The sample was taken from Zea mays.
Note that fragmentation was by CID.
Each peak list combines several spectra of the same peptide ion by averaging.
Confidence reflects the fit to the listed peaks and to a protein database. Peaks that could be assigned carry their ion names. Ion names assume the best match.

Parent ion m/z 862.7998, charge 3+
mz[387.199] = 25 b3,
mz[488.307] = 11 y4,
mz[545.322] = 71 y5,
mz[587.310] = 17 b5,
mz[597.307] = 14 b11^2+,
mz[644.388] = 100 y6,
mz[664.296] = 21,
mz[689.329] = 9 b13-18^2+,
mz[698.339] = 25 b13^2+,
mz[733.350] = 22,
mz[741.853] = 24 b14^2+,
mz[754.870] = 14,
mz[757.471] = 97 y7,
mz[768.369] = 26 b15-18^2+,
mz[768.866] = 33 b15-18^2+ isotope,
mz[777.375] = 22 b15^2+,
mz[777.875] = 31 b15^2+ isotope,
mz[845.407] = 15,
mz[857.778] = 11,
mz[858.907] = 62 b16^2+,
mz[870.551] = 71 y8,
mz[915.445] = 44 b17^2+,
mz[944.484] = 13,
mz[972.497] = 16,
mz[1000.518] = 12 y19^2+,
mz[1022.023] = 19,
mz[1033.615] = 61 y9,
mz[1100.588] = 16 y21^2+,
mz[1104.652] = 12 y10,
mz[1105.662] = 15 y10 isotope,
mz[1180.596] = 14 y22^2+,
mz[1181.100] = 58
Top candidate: LLC[+57.0215]SLLAHDGLSDSAYLLVGEVLK
Reliability: near certain
PTMs: carbamidomethylation on C3
Bond coverage: 12 of 23
Stretches of unproven order: S4-L5, L6-L11, S12-D13, E21-K24